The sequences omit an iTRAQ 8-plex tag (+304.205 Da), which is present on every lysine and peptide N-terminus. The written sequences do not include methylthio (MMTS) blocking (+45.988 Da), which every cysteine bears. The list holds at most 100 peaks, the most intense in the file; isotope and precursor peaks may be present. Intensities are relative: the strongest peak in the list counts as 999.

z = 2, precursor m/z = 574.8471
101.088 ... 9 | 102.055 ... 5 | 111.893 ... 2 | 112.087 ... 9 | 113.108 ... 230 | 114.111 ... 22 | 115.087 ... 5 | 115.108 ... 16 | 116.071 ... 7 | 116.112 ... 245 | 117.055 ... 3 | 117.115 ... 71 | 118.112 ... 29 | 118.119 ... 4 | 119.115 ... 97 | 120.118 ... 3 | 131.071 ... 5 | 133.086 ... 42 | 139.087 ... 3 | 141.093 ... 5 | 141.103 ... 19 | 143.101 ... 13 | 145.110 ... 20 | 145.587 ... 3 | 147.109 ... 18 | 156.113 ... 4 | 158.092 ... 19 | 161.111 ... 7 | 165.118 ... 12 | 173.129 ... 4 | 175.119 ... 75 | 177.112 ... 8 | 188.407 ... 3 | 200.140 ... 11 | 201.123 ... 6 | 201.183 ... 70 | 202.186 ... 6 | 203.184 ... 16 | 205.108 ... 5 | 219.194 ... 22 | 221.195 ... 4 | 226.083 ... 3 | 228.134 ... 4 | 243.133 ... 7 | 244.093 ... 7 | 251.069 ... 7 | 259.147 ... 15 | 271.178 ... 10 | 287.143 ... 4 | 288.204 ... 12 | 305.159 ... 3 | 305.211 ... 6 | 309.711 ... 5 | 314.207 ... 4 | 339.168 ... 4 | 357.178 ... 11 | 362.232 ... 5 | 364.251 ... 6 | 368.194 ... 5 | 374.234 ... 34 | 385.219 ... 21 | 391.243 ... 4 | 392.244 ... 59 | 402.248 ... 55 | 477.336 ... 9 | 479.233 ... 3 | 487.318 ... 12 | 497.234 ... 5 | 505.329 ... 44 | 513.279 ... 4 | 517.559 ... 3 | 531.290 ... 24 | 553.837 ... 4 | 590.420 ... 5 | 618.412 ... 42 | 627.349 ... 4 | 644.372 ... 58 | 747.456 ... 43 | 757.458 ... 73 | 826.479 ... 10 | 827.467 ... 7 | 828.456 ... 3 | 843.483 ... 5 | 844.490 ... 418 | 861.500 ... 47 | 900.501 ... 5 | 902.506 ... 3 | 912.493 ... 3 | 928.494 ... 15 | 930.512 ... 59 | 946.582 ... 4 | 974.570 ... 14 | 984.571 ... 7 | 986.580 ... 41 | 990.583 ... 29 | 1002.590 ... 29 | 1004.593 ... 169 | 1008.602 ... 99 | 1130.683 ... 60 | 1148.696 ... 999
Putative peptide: SILENLR (near certain)
Modified residues: only the fixed ones
Monoisotopic mass: 1147.6868 Da
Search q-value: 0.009
Stretches of unproven order: none
Fragment assignments: imm(E) (102.055) | imm(R-NH3) (112.087) | tag reporter (113.108) | tag reporter (114.111) | tag reporter (115.108) | tag reporter (116.112) | tag reporter (117.115) | tag reporter (118.112) | tag reporter (118.119) | tag reporter (119.115) | tag reporter (120.118) | y1-NH3 (158.092) | y1 (175.119) | y2-NH3 (271.178) | y2 (288.204) | intact tag (305.211) | int. LEN-H2O (339.168) | int. LEN (357.178) | a1 (364.251) | y3-NH3 (385.219) | b1 (392.244) | y3 (402.248) | a2 (477.336) | b2-H2O (487.318) | b2 (505.329) | y4-H2O (513.279) | y4 (531.290) | a3 (590.420) | b3 (618.412) | y5-NH3 (627.349) | y5 (644.372) | b4 (747.456) | y6 (757.458) | b5-H2O (843.483) | b5 (861.500) | p (1148.696)

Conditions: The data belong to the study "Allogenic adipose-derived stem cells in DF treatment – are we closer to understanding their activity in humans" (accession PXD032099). Sample: Homo sapiens. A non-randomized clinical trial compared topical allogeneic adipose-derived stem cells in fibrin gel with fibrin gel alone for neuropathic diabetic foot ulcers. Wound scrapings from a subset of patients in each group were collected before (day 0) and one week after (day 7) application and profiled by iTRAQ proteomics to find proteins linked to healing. Peptides were produced with trypsin as the protease. Analysis was carried out on Q Exactive. These are deconvoluted peaks, so an ion of higher charge, the precursor included, can appear at its 1+ m/z.